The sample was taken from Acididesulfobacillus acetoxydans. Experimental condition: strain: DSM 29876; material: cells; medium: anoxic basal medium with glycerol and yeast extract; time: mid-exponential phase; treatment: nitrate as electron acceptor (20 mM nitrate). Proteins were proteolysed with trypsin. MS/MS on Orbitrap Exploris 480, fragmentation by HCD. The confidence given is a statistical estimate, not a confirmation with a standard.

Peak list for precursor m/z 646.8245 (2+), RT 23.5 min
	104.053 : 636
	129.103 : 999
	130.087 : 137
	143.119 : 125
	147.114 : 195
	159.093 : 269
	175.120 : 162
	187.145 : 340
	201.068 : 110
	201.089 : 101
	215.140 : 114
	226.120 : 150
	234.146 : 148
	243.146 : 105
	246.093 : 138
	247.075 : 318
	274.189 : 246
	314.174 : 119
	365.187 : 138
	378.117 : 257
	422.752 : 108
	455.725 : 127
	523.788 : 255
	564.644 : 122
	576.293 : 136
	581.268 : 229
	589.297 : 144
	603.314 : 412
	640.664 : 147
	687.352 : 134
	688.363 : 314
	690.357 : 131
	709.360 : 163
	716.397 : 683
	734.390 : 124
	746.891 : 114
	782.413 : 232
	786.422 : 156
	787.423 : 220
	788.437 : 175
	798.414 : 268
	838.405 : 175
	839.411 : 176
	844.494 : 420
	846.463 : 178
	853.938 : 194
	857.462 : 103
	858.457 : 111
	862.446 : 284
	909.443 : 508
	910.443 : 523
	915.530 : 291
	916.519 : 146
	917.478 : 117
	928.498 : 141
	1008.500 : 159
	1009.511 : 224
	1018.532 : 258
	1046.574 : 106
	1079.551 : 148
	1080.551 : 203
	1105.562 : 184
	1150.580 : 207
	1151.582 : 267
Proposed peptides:
- MDMAKIEEAVR [secure]
Modifications: none
Calculated monoisotopic mass: 1291.6264 Da
Precursor error: +6.2 ppm
Intensity explained: 27%
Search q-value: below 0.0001
Protein match: GTP cyclohydrolase 1 (folE, A0A8S0WFR2)
Position in protein: 1-11
Taxon: Acididesulfobacillus acetoxydans
Residues the ladder does not order: M1-D2, E7-A9
Assigned peaks:
175.120 → y1
274.189 → y2
603.314 → y5
716.397 → y6
844.494 → y7
422.752 → y7++
915.530 → y8
1046.574 → y9
523.788 → y9++
247.075 → b2
378.117 → b3
104.053 → imm(M)
Probably co-isolated: MNKAELVAAVAEKTDMSK (3+), giving y1 147.114, y2 234.146, b2 246.093, y3 365.187, b6 687.352, y6 709.360, b7 786.422, y7 838.405, b8 857.462, y8 909.443, b9 928.498, y10 1079.551, y11 1150.580